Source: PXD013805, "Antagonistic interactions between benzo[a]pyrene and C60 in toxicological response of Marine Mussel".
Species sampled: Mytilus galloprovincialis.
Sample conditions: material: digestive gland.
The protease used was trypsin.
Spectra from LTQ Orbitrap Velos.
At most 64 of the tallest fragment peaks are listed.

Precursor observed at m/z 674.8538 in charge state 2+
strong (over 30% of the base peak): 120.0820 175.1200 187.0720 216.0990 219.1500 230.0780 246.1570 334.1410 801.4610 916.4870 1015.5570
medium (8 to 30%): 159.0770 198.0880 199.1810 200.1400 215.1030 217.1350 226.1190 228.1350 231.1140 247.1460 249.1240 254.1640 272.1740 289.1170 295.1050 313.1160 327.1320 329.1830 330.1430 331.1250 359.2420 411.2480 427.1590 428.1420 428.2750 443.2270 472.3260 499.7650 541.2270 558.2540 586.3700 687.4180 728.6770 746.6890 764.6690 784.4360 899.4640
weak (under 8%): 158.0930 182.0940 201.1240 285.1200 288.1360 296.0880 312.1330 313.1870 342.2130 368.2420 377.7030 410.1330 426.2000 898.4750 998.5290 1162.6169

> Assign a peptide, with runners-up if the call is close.
GEFVDNTNLIAR (prob. 99%)

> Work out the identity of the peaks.
immonium F at 120.08; y(1)-NH3 at 158.09; a(2) at 159.08; y(1) at 175.12; b(2) at 187.07; internal NT-H2O at 198.09; internal NL-CO at 200.14; internal VD at 215.10; internal NT at 216.10; internal FV-CO at 219.15; internal NL at 228.14; internal DN at 230.08; y(2) at 246.16; internal FV at 247.15; internal NTN-H2O at 312.13; internal DNT-H2O at 313.12; internal TNL at 329.18; internal NTN at 330.14; internal DNT at 331.13; b(3) at 334.14; y(3)-NH3 at 342.21; y(3) at 359.24; internal NTNL at 443.23; y(4) at 472.33; y(9)-NH3++ at 499.77; y(5) at 586.37; y(6) at 687.42; y(7)-NH3 at 784.44; y(7) at 801.46; y(8)-H2O at 898.48; y(8)-NH3 at 899.46; y(8) at 916.49; y(9)-NH3 at 998.53; y(9) at 1015.56; y(10) at 1162.62

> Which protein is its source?
Beta-hexosaminidase (MGAL_10B046843, A0A8B6FAD1), residues 476 to 487 (other genes whose proteins hold it: 1).

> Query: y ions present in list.
y1, y2, y3, y4, y5, y6, y7, y8, y9 and y10.

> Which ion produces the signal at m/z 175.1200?
The ion y(1) accounts for m/z 175.1200: the last residue (R), charge 1+.